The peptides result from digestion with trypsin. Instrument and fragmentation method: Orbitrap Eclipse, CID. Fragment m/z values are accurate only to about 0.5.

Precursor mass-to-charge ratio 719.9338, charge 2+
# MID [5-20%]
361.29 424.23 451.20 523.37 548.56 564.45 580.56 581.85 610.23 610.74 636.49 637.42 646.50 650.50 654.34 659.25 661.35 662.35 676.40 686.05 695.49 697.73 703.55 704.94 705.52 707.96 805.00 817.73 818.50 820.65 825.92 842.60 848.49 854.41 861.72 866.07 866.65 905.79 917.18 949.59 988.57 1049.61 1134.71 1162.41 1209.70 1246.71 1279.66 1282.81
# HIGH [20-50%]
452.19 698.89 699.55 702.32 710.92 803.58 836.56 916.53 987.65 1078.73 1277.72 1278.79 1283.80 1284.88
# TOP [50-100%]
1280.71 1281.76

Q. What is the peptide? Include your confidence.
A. (tmtpro)-FAISLIESVR [0.99]

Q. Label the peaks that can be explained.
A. 361.29 (y3) | 803.58 (y7) | 916.53 (y8) | 987.65 (y9) | 452.19 (b1) | 523.37 (b2) | 636.49 (b3) | 836.56 (b5) | 949.59 (b6) | 1078.73 (b7) | 705.52 (b4-H2O) | 818.50 (b5-H2O) | 1246.71 (b9-H2O) | 695.49 (a4) | 710.92 (p-H2O^2) | 637.42 (b3 isotope) | 988.57 (y9 isotope)

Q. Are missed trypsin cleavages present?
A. No missed cleavages.

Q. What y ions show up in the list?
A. y3, y7, y8 and y9.